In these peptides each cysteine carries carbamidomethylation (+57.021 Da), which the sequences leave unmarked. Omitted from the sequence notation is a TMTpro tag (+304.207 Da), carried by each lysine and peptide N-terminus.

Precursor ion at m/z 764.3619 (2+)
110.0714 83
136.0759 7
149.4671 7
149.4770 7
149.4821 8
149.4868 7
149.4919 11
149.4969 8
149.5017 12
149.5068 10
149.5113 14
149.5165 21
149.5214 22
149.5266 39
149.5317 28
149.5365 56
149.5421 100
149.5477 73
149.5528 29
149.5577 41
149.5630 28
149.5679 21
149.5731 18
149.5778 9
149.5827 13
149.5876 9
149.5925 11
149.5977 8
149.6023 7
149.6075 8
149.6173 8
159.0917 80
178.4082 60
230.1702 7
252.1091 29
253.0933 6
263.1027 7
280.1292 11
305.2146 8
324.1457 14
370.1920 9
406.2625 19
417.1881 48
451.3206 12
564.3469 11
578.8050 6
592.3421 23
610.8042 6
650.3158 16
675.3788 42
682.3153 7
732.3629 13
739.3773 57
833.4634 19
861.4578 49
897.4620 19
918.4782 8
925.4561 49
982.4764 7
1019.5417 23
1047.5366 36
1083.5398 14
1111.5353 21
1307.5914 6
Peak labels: 280.1292 y2 +NF | 417.1881 y3 +H | 406.2625 b1 +T | 592.3421 b2 +W | 739.3773 b3 +M(+15.99) | 925.4561 b4 +W | 1111.5353 b5 +W | 263.1027 y2-NH3 | 675.3788 b3-CH4SO | 861.4578 b4-CH4SO | 1047.5366 b5-CH4SO | 564.3469 a2 | 897.4620 a4 | 1083.5398 a5 | 732.3629 precursor-CH4SO²⁺ | 110.0714 H immonium | 159.0917 W immonium | 305.2146 tag ion
Best hit: TWM(+15.99)WWHNF
Estimated confidence: very strong
Could also be: none found
Modifications: oxidation on M3 | Theoretical neutral mass: 1526.7090 Da | Mass error: +0.2 ppm | Cleavages seen: 6 of 7 | Species: Homo sapiens | Neutral mass: 1526.709 Da | Termini: one end was not made by the enzyme

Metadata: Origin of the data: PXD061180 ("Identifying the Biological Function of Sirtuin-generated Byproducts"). The sample analysed here came from Homo sapiens. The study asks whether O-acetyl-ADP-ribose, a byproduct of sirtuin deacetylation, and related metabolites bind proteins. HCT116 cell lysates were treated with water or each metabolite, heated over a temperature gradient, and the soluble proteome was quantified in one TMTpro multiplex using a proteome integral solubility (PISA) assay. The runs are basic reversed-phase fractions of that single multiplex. Sample details: strain: HCT116; material: cell lysate; extract: soluble fraction after 48-58 °C heat gradient; multiplexed treatments: water control, O-acetyl-ADP-ribose, ADP-ribose, nicotinamide, NAD, AMP (1 mM each). The proteins had been digested by trypsin. Fragment spectra were generated by HCD and measured on Orbitrap Fusion Lumos.